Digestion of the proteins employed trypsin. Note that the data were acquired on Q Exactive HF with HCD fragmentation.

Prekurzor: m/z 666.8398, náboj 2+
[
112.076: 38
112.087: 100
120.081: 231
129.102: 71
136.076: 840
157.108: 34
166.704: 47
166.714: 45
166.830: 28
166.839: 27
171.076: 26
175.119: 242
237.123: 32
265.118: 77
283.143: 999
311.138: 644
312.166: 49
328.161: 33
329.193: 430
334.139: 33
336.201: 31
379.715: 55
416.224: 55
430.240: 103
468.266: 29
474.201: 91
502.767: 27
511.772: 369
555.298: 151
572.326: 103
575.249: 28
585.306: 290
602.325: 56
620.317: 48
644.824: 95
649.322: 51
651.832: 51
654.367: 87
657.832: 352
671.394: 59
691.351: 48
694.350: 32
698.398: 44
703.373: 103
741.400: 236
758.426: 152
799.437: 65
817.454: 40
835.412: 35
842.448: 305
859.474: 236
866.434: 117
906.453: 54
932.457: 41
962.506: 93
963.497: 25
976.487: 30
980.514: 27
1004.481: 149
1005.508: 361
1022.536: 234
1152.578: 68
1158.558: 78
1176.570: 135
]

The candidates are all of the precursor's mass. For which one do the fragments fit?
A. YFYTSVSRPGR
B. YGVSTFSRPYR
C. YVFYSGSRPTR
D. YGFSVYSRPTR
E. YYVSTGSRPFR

Selected: A, YFYTSVSRPGR. The number of matched b and y ions is 17 for A, 3 for B, 3 for C, 3 for D and 3 for E.

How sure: almost certain
Annotated peaks:
| m/z | ion |
|---|---|
| 112.087 | immonium R-NH3 |
| 120.081 | immonium F |
| 136.076 | immonium Y |
| 157.108 | y1-H2O |
| 175.119 | y1 |
| 237.123 | int(YT-CO) |
| 265.118 | int(YT) |
| 283.143 | a2 |
| 311.138 | b2 |
| 312.166 | y3-NH3 |
| 329.193 | y3 |
| 336.201 | y6++ |
| 379.715 | y7++ |
| 430.240 | y8++ |
| 468.266 | y4-NH3 |
| 474.201 | b3 |
| 502.767 | y9-H2O++ |
| 511.772 | y9++ |
| 555.298 | y5-NH3 |
| 572.326 | y5 |
| 575.249 | b4 |
| 585.306 | y10++ |
| 654.367 | y6-NH3 |
| 657.832 | prec-H2O++ |
| 671.394 | y6 |
| 741.400 | y7-NH3 |
| 758.426 | y7 |
| 842.448 | y8-NH3 |
| 859.474 | y8 |
| 976.487 | a8 |
| 1004.481 | b8 |
| 1005.508 | y9-NH3 |
| 1022.536 | y9 |
| 1152.578 | y10-NH3 |
| 1158.558 | b10 |